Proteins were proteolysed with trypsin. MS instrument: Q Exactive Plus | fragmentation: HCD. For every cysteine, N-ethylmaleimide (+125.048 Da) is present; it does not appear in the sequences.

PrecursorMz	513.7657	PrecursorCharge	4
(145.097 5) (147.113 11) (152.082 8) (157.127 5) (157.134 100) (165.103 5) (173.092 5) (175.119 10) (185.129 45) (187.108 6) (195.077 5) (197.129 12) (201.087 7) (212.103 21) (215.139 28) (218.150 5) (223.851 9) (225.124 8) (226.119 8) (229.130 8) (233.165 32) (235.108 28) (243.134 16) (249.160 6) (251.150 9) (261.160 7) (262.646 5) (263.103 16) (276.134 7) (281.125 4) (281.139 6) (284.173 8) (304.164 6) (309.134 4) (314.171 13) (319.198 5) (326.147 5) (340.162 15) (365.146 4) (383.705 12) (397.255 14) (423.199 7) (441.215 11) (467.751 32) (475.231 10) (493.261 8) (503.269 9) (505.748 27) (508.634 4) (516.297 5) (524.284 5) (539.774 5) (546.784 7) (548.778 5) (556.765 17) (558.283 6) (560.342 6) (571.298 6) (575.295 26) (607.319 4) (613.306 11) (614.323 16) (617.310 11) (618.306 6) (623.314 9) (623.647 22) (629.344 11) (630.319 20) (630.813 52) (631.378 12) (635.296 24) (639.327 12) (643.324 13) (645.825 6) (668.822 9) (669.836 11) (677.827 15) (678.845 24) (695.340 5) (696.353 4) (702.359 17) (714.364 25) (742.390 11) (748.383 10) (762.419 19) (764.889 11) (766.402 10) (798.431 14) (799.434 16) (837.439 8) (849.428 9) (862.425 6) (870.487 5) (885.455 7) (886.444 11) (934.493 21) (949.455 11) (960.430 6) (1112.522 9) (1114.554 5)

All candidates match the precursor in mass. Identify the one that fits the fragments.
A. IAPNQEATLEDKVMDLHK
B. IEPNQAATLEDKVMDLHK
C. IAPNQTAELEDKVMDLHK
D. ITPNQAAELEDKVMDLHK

C

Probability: 0.99
Fragment assignments: 147.113 [y1], 284.173 [y2], 397.255 [y3], 643.324 [y5], 742.390 [y6], 870.487 [y7], 493.261 [y8^2+], 1114.554 [y9], 614.323 [y10^2+], 678.845 [y11^2+], 714.364 [y12^2+], 764.889 [y13^2+], 623.314 [y16^3+], 185.129 [b2], 524.284 [b5], 548.778 [y9-H2O^2+], 669.836 [y11-H2O^2+], 607.319 [b6-H2O], 157.134 [a2], 340.162 [PNQ internal]
Further peaks fit a co-eluting peptide: ALEIYSNIGHM(+15.99)FK [z=3] - 314.171 [b3], 441.215 [y3], 635.296 [y5], 748.383 [y6], 862.425 [y7], 949.455 [y8], 1112.522 [y9]